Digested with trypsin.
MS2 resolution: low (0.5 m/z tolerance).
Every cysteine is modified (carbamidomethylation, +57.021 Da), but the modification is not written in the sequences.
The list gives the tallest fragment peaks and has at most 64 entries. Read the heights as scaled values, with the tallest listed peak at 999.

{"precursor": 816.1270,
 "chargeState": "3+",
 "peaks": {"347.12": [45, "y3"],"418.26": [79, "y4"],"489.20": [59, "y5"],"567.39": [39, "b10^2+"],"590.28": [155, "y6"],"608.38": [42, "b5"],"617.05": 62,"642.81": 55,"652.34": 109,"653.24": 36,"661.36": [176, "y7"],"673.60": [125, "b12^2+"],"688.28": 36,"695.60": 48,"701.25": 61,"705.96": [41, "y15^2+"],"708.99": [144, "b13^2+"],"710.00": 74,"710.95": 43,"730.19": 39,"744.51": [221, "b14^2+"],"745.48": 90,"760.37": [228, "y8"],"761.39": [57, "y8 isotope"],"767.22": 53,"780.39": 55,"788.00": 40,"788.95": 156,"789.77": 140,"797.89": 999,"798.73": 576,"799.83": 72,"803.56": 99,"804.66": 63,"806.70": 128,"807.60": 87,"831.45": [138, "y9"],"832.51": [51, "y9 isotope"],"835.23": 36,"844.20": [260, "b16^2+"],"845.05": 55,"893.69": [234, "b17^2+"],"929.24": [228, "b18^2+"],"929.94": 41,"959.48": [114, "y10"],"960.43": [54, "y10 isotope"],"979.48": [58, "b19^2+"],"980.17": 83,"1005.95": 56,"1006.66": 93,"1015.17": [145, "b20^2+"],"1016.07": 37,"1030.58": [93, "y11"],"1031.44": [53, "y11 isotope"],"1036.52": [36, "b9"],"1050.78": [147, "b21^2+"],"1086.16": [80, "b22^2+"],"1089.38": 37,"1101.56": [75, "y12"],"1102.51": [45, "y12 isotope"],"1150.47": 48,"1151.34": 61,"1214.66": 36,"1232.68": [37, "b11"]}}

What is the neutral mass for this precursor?
Neutral mass = 3 × (m/z − 1.00728) = 2445.359 Da.

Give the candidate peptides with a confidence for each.
LRPQLLAEDPVLAAQAVATAAAEK (confidence 99%)

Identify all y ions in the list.
y3, y4, y5, y6, y7, y8, y9, y10, y11, y12 and y15.

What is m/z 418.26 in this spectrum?
It is y4 at m/z 418.26: the last 4 residues (AAEK), charge 1+.

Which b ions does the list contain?
b5, b9, b10, b11, b12, b13, b14, b16, b17, b18, b19, b20, b21 and b22.